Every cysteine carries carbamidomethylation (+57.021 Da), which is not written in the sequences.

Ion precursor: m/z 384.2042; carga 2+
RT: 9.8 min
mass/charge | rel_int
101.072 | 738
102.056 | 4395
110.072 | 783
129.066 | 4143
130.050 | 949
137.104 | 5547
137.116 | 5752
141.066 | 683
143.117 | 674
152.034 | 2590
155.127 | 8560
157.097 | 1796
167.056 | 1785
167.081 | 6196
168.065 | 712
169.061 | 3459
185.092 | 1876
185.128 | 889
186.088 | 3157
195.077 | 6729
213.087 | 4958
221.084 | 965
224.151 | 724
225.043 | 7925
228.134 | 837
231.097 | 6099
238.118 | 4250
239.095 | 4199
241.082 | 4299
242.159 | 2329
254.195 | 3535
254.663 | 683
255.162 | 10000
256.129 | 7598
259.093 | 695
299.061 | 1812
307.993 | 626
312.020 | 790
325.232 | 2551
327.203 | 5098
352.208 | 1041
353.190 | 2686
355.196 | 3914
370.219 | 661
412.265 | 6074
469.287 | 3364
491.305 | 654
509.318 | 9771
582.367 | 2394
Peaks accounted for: y1+ at 155.127; y2+ at 254.195; y3+ at 325.232; y4+ at 412.265; y5+ at 509.318; y5++ at 255.162; b2+ at 259.093; y1-H2O+ at 137.116; y5-H2O+ at 491.305; b2-H2O+ at 241.082; a1+ at 102.056; a2+ at 231.097; int(PSA-H2O) at 238.118; int(PSA) at 256.129; int(PSAV) at 355.196
Candidate: EEPSAVK[Label:13C(6)15N(2)]
ID confidence: confident, 99%
Close rivals: none close
PTMs: a heavy SILAC label on K7
Chemical formula: C26[13C]6H54N6[15N]2O13
Theoretical neutral mass: 766.3952 Da
Precursor error: -1.8 ppm
Bonds covered: 5 of 6
Protein: Proliferation marker protein Ki-67 (MKI67, P46013)
Position in protein: 2735-2741

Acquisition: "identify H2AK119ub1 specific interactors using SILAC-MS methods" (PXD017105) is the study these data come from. The sample was obtained from Homo sapiens. Recorded for this sample: strain: HEK293T; material: nuclear extract pull-down; extract: mononucleosome pull-down, in-gel digest; bait: H2AK119ub1 mononucleosome and unmodified H2A mononucleosome mixed. Digestion: trypsin. Precursors were fragmented using HCD; instrument: Q Exactive.